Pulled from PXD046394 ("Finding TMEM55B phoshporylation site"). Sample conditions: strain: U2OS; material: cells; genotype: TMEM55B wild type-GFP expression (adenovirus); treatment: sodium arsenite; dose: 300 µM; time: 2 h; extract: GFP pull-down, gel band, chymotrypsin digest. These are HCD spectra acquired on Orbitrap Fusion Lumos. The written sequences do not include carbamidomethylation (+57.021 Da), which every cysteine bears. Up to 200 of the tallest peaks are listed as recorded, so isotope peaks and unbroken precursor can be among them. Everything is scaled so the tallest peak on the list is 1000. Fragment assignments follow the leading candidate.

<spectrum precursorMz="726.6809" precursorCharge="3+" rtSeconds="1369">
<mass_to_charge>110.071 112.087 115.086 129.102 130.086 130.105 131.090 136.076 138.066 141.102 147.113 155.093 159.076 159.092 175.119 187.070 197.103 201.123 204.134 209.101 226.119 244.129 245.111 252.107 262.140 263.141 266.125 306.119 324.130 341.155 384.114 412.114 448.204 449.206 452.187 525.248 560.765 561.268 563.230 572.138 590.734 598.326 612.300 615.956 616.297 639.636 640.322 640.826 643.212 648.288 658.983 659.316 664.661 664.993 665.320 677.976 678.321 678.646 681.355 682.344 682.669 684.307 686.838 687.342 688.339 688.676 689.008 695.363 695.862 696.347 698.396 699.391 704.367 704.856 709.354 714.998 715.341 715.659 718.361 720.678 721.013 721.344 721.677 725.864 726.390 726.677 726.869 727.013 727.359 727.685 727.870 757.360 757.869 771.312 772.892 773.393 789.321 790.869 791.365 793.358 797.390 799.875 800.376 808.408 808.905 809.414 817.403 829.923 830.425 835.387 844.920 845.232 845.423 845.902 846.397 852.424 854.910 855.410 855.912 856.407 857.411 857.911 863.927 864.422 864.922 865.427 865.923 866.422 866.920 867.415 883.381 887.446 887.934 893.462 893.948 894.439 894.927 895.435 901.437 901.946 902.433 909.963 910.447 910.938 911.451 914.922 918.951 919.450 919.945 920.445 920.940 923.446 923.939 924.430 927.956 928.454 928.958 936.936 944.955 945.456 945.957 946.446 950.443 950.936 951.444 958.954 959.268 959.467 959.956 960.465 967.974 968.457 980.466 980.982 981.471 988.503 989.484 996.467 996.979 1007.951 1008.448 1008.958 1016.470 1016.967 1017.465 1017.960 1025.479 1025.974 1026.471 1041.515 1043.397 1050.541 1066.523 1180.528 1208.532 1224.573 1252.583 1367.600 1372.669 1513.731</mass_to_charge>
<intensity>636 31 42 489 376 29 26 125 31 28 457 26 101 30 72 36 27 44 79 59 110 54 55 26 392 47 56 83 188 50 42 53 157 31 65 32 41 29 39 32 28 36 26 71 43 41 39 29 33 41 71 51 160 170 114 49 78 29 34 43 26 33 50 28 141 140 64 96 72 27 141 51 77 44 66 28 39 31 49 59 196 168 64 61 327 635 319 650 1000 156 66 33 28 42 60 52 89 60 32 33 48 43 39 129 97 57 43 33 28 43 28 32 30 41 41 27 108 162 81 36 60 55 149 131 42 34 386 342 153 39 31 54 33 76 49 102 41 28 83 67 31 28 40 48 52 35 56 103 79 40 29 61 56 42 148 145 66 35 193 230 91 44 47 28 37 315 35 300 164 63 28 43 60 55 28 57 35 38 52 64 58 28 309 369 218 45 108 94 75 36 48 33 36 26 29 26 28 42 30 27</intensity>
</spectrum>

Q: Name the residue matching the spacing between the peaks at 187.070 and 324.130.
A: The residue matching the gap of 137.060 is histidine (H), residue mass 137.059.

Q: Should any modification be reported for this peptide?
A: No, none to report.

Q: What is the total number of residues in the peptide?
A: A total of 19 residues.

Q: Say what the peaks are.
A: 110.07: imm(H) | 112.09: imm(R-NH3) | 129.10: y1-H2O | 130.09: y1-NH3 | 130.11: y1-H2O isotope | 131.09: y1-NH3 isotope | 147.11: y1 | 159.08: a2 | 159.09: imm(W) | 187.07: b2 | 244.13: y2-H2O | 245.11: y2-NH3 | 262.14: y2 | 263.14: y2 isotope | 266.13: internal-HQ | 306.12: b3-H2O | 324.13: b3 | 448.20: y4 | 449.21: y4 isotope | 452.19: b4 | 525.25: b9++ | 560.77: b10++ | 561.27: b10++ isotope | 563.23: y5 | 648.29: b6-NH3 | 664.66: y17+++ | 664.99: y17+++ isotope | 686.84: b12-NH3++ | 687.34: b12-NH3++ isotope | 688.34: y18+++ | 688.68: y18+++ isotope | 689.01: y18+++ 2nd isotope | 695.36: b12++ | 695.86: b12++ isotope | 720.68: precursor-H2O+++ | 721.01: precursor-NH3+++ | 721.34: precursor-NH3+++ isotope | 721.68: precursor-NH3+++ 2nd isotope | 726.68: precursor+++ | 727.01: precursor+++ isotope | 757.36: y13++ | 771.31: y7-H2O | 789.32: y7 | 808.41: b14++ | 808.91: b14++ isotope | 809.41: b14++ 2nd isotope | 854.91: y15-H2O++ | 855.41: y15-NH3++ | 855.91: y15-NH3++ isotope | 856.41: y15-NH3++ 2nd isotope | 857.41: b15-NH3++ | 857.91: b15-NH3++ isotope | 863.93: y15++ | 864.42: y15++ isotope | 864.92: y15++ 2nd isotope | 865.43: y15++ 3rd isotope | 865.92: b15++ | 866.42: b15++ isotope | 866.92: b15++ 2nd isotope | 867.42: b15++ 3rd isotope | 894.44: b16++ | 918.95: y16-H2O++ | 919.45: y16-NH3++ | 919.95: y16-NH3++ isotope | 920.45: y16-NH3++ 2nd isotope | 920.94: y16-NH3++ 3rd isotope | 927.96: y16++ | 928.45: y16++ isotope | 928.96: y16++ 2nd isotope | 950.44: b17-NH3++ | 958.95: b17++ | 1007.95: b18-NH3++ | 1008.45: b18-NH3++ isotope | 1008.96: b18-NH3++ 2nd isotope | 1016.47: b18++ | 1016.97: b18++ isotope | 1017.47: b18++ 2nd isotope | 1017.96: b18++ 3rd isotope | 1372.67: b12-NH3 | 1513.73: y13

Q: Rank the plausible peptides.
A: DAHQGRPTWALRPEDGEDK
ID confidence: very high, 99%
Other possibilities: none close